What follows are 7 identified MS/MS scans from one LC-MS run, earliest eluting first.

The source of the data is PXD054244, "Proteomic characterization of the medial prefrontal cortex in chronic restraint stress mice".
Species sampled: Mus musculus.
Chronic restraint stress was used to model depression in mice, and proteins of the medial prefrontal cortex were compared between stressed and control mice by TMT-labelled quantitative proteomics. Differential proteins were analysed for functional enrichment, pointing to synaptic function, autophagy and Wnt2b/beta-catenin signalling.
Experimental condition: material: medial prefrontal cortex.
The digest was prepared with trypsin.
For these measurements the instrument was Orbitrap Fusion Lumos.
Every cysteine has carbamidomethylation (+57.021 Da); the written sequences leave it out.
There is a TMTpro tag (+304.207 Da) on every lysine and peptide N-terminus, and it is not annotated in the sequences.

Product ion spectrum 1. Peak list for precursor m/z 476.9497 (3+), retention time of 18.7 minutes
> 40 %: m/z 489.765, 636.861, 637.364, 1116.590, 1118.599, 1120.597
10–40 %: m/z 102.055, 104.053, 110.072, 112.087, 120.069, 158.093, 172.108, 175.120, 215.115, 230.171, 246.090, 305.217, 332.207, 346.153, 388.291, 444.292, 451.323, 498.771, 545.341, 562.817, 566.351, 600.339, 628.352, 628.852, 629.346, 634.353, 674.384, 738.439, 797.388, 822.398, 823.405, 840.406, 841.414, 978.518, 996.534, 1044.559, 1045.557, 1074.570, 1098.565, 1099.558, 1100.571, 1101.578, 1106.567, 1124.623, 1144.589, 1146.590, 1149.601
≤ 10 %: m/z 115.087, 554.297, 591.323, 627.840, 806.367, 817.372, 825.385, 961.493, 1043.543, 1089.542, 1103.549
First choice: RTETADK, probable
Chemical formula: C48[13C]14H107N13[15N]4O20
From protein: Ensconsin (Map7, O88735)
Residues the ladder does not order: R1-E3, T4-A5
Ion assignments: y1+ = 451.32 | y2+ = 566.35 | y4+ = 738.44 | b6+ = 978.52 | b6++ = 489.77 | b2-NH3+ = 545.34 | b3-NH3+ = 674.38 | b6-NH3+ = 961.49 | imm(E) = 102.06 | imm(R-NH3) = 112.09 | intact tag = 305.22

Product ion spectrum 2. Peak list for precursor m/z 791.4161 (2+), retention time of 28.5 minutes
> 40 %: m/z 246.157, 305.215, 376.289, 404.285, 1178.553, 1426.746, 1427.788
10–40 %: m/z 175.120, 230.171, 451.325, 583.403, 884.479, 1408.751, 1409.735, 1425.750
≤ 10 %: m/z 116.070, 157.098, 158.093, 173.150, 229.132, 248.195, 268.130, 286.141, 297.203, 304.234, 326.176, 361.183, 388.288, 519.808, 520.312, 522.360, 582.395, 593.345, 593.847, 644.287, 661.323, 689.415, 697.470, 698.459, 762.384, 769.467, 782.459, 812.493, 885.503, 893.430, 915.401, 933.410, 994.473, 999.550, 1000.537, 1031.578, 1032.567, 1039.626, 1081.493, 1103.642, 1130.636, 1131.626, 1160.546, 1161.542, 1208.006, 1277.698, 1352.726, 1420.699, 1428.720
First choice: VPSTMTGSGVDAR, confident
Chemical formula: C59[13C]7H113N17[15N]2O23S
From protein: Autophagy-related protein 9A (Atg9a, Q68FE2)
Residues the ladder does not order: G7-V10
Ion assignments: y1+ = 175.12 | y2+ = 246.16 | y3+ = 361.18 | y7+ = 661.32 | y8+ = 762.38 | y9+ = 893.43 | y10+ = 994.47 | y11+ = 1081.49 | y12+ = 1178.55 | b1+ = 404.29 | b4+ = 689.42 | y1-NH3+ = 158.09 | y2-NH3+ = 229.13 | y7-NH3+ = 644.29 | y12-H2O+ = 1160.55 | y12-NH3+ = 1161.54 | a1+ = 376.29 | int(GV) = 157.10 | int(PST-H2O) = 268.13 | int(PST) = 286.14 | intact tag = 305.22

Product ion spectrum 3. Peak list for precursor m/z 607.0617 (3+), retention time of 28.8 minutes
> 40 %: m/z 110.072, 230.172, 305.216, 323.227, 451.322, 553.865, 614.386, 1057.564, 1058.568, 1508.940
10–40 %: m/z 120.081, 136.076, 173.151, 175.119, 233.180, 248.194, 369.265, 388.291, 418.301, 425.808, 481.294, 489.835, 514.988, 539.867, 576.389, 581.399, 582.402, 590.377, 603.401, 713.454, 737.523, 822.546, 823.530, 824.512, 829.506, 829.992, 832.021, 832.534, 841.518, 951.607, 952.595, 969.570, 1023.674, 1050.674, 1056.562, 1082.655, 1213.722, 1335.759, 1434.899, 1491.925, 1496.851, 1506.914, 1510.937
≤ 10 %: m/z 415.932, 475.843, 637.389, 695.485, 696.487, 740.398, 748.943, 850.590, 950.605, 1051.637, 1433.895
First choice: KLQQVYK, confident
Chemical formula: C66[13C]21H146N14[15N]6O20
From protein: ABC-type oligopeptide transporter ABCB9 (Abcb9, Q9JJ59)
Residues the ladder does not order: none
Ion assignments: y1+ = 451.32 | y2+ = 614.39 | y3+ = 713.45 | y4+ = 841.52 | y5+ = 969.57 | y6+ = 1082.66 | b1+ = 737.52 | b1++ = 369.27 | b2+ = 850.59 | b2++ = 425.81 | b3++ = 489.84 | b4++ = 553.87 | b5++ = 603.40 | imm(Y) = 136.08 | intact tag = 305.22

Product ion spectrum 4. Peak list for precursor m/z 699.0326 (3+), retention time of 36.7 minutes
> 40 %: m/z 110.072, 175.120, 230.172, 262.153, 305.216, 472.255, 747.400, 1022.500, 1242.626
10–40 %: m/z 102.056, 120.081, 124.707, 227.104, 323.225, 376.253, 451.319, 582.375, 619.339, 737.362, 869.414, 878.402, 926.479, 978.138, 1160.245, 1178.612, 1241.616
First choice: ANEQVQVGVEFEANTR, probable
Chemical formula: C83[13C]7H144N24[15N]2O31
From protein: Mitochondrial import receptor subunit TOM40B (Tomm40l, Q9CZR3)
Residues the ladder does not order: N2-E3, V5-V7, G8-E10, F11-T15
Ion assignments: y1+ = 175.12 | y6+ = 737.36 | y9+ = 1022.50 | b1+ = 376.25 | b3+ = 619.34 | b4+ = 747.40 | imm(E) = 102.06 | imm(F) = 120.08 | intact tag = 305.22

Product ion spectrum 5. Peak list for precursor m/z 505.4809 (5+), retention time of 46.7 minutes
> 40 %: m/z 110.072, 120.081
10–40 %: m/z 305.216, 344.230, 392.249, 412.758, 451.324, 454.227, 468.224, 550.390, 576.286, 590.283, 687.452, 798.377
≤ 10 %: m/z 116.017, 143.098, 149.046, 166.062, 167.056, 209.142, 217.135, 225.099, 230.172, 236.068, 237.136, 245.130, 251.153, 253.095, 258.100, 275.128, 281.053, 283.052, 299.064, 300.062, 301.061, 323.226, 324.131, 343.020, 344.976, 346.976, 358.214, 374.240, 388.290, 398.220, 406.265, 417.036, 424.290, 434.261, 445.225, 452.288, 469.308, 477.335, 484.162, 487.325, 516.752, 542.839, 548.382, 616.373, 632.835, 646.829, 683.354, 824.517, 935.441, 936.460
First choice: FCADHPFLFFIHHVK, confident
Chemical formula: C110[13C]14H177N25[15N]4O25S
Residues the ladder does not order: C2-A3
Ion assignments: y1+ = 451.32 | y2+ = 550.39 | y3+ = 687.45 | y3++ = 344.23 | y4+ = 824.52 | y4++ = 412.76 | y5++ = 469.31 | y6++ = 542.84 | y7++ = 616.37 | b1+ = 452.29 | b3+ = 683.35 | b4+ = 798.38 | b5+ = 935.44 | b5++ = 468.22 | b6++ = 516.75 | b7++ = 590.28 | b8++ = 646.83 | a1+ = 424.29 | int(HV-CO) = 209.14 | int(PF-CO) = 217.14 | int(DH-CO) = 225.10 | int(HV) = 237.14 | int(PF) = 245.13 | int(IH) = 251.15 | int(DH) = 253.10 | int(HH) = 275.13 | int(ADH) = 324.13 | int(PFL) = 358.21 | int(FIH) = 398.22 | int(CADH) = 484.16 | imm(H) = 110.07 | imm(F) = 120.08 | intact tag = 305.22

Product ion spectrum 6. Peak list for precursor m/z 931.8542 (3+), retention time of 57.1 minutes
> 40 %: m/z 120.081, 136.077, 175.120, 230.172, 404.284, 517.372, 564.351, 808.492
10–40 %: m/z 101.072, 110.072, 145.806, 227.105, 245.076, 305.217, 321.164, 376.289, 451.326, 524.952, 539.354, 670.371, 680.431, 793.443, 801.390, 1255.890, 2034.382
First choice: VLYQVEGFVDKNNDLLYR, probable
Chemical formula: C116[13C]14H203N27[15N]4O36
From protein: Unconventional myosin-Ib (Myo1b, P46735)
Residues the ladder does not order: V5-D14, L15-Y17
Ion assignments: y1+ = 175.12 | y4+ = 564.35 | b1+ = 404.28 | b2+ = 517.37 | b3+ = 680.43 | b4+ = 808.49 | a1+ = 376.29 | imm(Q) = 101.07 | imm(F) = 120.08 | imm(Y) = 136.08 | intact tag = 305.22

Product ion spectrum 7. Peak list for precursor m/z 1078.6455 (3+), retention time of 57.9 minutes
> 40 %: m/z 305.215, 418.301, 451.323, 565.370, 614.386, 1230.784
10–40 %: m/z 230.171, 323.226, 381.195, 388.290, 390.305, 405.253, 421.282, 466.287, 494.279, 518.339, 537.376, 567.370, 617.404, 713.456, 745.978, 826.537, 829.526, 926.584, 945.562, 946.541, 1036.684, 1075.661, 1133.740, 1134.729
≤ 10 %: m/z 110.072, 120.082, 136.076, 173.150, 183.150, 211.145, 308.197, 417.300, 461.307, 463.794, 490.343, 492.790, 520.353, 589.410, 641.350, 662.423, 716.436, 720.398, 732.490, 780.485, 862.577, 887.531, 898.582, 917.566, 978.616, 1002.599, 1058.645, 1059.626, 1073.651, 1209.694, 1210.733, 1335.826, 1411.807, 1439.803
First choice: LFPPWIKPADTEPPPLLVYK, confident
Chemical formula: C140[13C]21H248N26[15N]6O36
From protein: Pre-mRNA-processing-splicing factor 8 (Prpf8, Q99PV0)
Residues the ladder does not order: P4-W5, P8-D10, T11-E12, P15-L16
Ion assignments: y1+ = 451.32 | y2+ = 614.39 | y3+ = 713.46 | y4+ = 826.54 | y6+ = 1036.68 | y7+ = 1133.74 | y7++ = 567.37 | y8+ = 1230.78 | b1+ = 418.30 | b2+ = 565.37 | b3+ = 662.42 | b5+ = 945.56 | b6+ = 1058.65 | b7++ = 745.98 | b10++ = 887.53 | a1+ = 390.31 | a2+ = 537.38 | a5+ = 917.57 | int(PL-CO) = 183.15 | int(PL) = 211.15 | int(PPL) = 308.20 | int(PPW) = 381.20 | int(PPPL) = 405.25 | int(PPLL) = 421.28 | int(PPWI) = 494.28 | int(PPPLL) = 518.34 | int(PPLLV) = 520.35 | int(PPPLLV) = 617.40 | int(PWIK) = 829.53 | int(PPWIK) = 926.58 | imm(F) = 120.08 | imm(Y) = 136.08 | intact tag = 305.22